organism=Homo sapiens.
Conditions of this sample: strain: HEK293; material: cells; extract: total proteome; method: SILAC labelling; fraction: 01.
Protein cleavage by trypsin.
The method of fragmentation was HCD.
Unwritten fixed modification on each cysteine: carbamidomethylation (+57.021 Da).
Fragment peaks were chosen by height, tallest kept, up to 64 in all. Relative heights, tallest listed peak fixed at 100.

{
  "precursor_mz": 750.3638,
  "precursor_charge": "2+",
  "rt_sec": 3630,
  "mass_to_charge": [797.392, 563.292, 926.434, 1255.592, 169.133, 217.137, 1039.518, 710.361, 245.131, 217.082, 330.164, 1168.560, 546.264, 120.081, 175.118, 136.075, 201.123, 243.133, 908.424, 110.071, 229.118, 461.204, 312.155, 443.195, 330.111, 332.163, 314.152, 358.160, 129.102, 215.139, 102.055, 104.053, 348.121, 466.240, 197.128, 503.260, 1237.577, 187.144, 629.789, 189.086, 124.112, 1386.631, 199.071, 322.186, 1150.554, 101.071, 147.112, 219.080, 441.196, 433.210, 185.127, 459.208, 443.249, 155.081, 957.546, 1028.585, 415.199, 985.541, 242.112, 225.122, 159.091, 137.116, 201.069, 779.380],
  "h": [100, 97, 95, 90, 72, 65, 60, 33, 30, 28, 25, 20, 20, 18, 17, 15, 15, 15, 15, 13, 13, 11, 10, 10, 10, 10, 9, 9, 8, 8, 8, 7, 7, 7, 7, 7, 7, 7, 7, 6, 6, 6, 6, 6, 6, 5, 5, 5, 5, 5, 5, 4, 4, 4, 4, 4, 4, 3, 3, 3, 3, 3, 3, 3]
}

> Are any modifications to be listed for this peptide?
No.

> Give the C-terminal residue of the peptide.
Residue: arginine (R).

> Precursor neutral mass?
Computed: 1498.713 Da. Method: (m/z − 1.00728) × 2.

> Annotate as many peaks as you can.
175.118: y1 +R
322.186: y2 +F
466.240: y4 +GS
563.292: y5 +P
710.361: y6 +F
797.392: y7 +S
926.434: y8 +E
1039.518: y9 +L
1168.560: y10 +E
1255.592: y11 +S
1386.631: y12 +M
245.131: b2 +LM
332.163: b3 +S
461.204: b4 +E
546.264: y5-NH3
779.380: y7-H2O
908.424: y8-H2O
1150.554: y10-H2O
1237.577: y11-H2O
314.152: b3-H2O
443.195: b4-H2O
217.137: a2
433.210: a4
155.081: int. PG
189.086: int. SE-CO
199.071: int. SE-H2O
201.069: int. MS-H2O
215.139: int. EL-CO
217.082: int. SE
219.080: int. MS
225.122: int. EL-H2O
242.112: int. PGS
243.133: int. EL
312.155: int. SEL-H2O
330.111: int. MSE-H2O
330.164: int. SEL
348.121: int. MSE
459.208: int. SELE
102.055: imm(E)
104.053: imm(M)
120.081: imm(F)

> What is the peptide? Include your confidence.
LMSELESFPGSFR (confident, 99%)

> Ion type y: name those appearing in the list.
y1, y2, y4, y5, y6, y7, y8, y9, y10, y11 and y12.

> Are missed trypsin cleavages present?
There are none.

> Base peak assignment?
For m/z 797.392, the assignment is y7: the last 7 residues (SFPGSFR), charge 1+.

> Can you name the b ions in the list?
b2, b3 and b4.